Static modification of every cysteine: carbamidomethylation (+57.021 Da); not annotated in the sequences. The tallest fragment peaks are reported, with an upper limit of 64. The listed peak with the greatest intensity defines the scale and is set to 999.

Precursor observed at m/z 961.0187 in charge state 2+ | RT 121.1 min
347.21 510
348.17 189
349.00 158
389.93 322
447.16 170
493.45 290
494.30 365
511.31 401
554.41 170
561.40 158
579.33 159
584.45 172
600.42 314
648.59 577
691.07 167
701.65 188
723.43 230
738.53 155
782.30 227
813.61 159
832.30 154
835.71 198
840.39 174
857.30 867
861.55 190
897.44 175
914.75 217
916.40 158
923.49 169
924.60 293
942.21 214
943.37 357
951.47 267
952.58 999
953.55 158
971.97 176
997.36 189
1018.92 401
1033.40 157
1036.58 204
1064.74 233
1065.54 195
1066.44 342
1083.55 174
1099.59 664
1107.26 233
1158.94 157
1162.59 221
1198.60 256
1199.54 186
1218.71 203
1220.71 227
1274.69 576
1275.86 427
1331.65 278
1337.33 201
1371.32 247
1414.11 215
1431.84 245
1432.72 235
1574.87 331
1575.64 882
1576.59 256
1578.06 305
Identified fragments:
y3: 347.21
b5: 511.31
b7: 723.43
y8-NH3: 840.39
y8: 857.30
a9: 923.49
b9: 951.47
a10: 1036.58
y10: 1099.59
y11: 1198.60
y11 13C: 1199.54
b12: 1218.71
b13: 1331.65
b15: 1574.87
Leading candidate: (-17.03)-QGADRIVVELPGIQDTAR
Posterior probability: 90%
Molecular formula: C82H137N25O28
Calculated mass: 1920.0065 Da
Error: +8.5 ppm
Cleavages seen: 8 of 17
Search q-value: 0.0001
Organism: Escherichia coli
Residues whose order the peaks leave open: Q1-R5, I6-V7, P11-G12, Q14-D15, T16-R18

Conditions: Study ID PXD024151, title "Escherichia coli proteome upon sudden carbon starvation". Species sampled: Escherichia coli. Recorded for this sample: material: cells. Proteins were subjected to digestion with trypsin. Which instrument and fragmentation? LTQ Orbitrap Elite and CID. Fragment masses are of low resolution, good to about 0.5 m/z.